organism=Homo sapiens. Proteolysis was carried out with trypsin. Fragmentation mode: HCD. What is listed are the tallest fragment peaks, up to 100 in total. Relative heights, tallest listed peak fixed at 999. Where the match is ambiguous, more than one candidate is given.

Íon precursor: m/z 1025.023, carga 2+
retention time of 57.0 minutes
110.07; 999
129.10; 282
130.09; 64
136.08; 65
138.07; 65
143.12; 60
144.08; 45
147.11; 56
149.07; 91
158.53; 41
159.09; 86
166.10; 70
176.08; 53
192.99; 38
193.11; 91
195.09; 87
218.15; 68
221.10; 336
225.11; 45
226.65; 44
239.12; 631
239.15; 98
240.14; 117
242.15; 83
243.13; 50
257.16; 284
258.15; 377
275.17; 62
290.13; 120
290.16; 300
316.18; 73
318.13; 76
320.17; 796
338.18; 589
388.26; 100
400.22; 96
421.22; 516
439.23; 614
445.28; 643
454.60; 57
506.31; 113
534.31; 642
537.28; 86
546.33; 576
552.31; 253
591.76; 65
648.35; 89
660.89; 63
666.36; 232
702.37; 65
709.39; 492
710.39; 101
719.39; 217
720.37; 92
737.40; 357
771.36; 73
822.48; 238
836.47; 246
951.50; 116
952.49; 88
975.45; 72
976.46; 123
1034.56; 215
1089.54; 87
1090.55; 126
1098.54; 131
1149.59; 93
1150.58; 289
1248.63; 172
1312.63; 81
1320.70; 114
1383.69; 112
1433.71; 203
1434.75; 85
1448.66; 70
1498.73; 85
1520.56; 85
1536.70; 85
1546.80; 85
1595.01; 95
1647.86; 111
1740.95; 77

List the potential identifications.
1) SLHTLNAVDM[+15.9949]ELYTGLQK (99%)

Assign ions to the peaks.
| m/z | ion |
|---|---|
| 110.07 | imm H |
| 129.10 | y1-H2O |
| 130.09 | y1-NH3 |
| 136.08 | imm Y |
| 147.11 | y1 |
| 221.10 | internal-HT-H2O |
| 239.12 | internal-HT |
| 242.15 | internal-LQ |
| 243.13 | internal-EL |
| 257.16 | y2-H2O |
| 258.15 | y2-NH3 |
| 275.17 | y2 |
| 320.17 | b3-H2O |
| 338.18 | b3 |
| 388.26 | y3 |
| 400.22 | internal-TLNA |
| 421.22 | b4-H2O |
| 439.23 | b4 |
| 445.28 | y4 |
| 534.31 | b5-H2O |
| 546.33 | y5 |
| 552.31 | b5 |
| 648.35 | b6-H2O |
| 666.36 | b6 |
| 709.39 | y6 |
| 719.39 | b7-H2O |
| 720.37 | b7-NH3 |
| 737.40 | b7 |
| 822.48 | y7 |
| 836.47 | b8 |
| 951.50 | b9 |
| 1034.56 | y9-CH4SO |
| 1098.54 | b10 |
| 1149.59 | y10-CH4SO |
| 1312.63 | y11 |
| 1383.69 | y12 |
| 1647.86 | y15-CH4SO |

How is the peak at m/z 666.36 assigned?
What appears at m/z 666.36 is b6, namely the first 6 residues (SLHTLN), charge 1+.

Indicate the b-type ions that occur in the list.
b3, b4, b5, b6, b7, b8, b9 and b10.